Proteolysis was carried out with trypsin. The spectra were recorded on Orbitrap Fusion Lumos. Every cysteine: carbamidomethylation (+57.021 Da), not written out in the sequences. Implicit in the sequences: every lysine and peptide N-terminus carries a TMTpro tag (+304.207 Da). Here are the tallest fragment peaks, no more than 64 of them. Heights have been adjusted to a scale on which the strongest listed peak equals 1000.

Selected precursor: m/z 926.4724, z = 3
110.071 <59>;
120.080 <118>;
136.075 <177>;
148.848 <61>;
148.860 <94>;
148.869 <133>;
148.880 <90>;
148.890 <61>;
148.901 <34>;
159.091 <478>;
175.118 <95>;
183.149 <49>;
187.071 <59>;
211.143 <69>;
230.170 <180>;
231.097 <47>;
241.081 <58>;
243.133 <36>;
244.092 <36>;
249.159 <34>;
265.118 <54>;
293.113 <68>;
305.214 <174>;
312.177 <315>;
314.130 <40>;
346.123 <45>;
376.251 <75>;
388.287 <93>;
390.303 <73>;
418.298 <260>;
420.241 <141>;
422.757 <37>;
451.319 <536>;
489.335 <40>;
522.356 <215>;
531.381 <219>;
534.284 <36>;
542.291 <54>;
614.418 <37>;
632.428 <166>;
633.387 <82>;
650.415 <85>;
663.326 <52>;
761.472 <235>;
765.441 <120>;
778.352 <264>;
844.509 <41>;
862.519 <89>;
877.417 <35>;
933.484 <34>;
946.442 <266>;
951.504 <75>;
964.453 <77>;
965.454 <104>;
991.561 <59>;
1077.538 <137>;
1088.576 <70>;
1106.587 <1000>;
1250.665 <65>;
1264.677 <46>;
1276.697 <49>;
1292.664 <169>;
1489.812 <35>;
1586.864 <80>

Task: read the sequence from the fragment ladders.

With a charge of 3+, the precursor at m/z 926.4724 amounts to 2776.395 Da as a neutral molecule.

The y ions, taken from the C-terminus, build up from water plus a proton (19.018):
y1 451.319: +432.301 = K(+304.21)
y2 522.356: +71.037 = A
y3 650.415: +128.059 = Q
y4 765.441: +115.026 = D
y ion 951.504: +186.063 = possibly W, or A + D, or E + G (order not shown)
Step from the last y ion to MH+: 1825.90 = a stretch of undetermined residues

b series | from N-terminus | start H+ (1.007):
b1 418.298: +417.291 = L/I with the terminal +304.21
b2 531.381: +113.083 = L/I
b3 632.428: +101.047 = T
b4 761.472: +129.044 = E
b5 862.519: +101.047 = T
b6 991.561: +129.042 = E
b7 1106.587: +115.026 = D
b8 1292.664: +186.077 = W

Across the two ladders, b 1292.664 to the complement of y 951.504: 534.24 = a stretch of undetermined residues

These singly charged ions give only part of the sequence: LLTETEDW<534.24><186.063>DQAK. L = Leu or Ile.

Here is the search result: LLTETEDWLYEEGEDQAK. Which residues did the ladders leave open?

Gap 534.24 -> LYEE (534.233)
Gap 186.063 -> GE (186.064)
Total: 2776.394 Da calculated, 2776.395 Da from the precursor.

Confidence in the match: almost certain
Annotated peaks: 1106.59: b7; 451.32: y1; 159.09: imm W; 418.30: b1; 761.47: b4; 531.38: b2; 522.36: y2; 136.08: imm Y; 305.21: cleaved tag; 1292.66: b8; 632.43: b3; 765.44: y4; 862.52: b5; 650.42: y3; 633.39: y3-NH3; 951.50: y6; 390.30: a1; 1088.58: b7-H2O; 293.11: YE internal; 187.07: EG internal; 991.56: b6; 265.12: YE-CO internal; 231.10: TE internal; 1264.68: a8; 346.12: TED internal; 844.51: b5-H2O; 614.42: b3-H2O; 244.09: DQ internal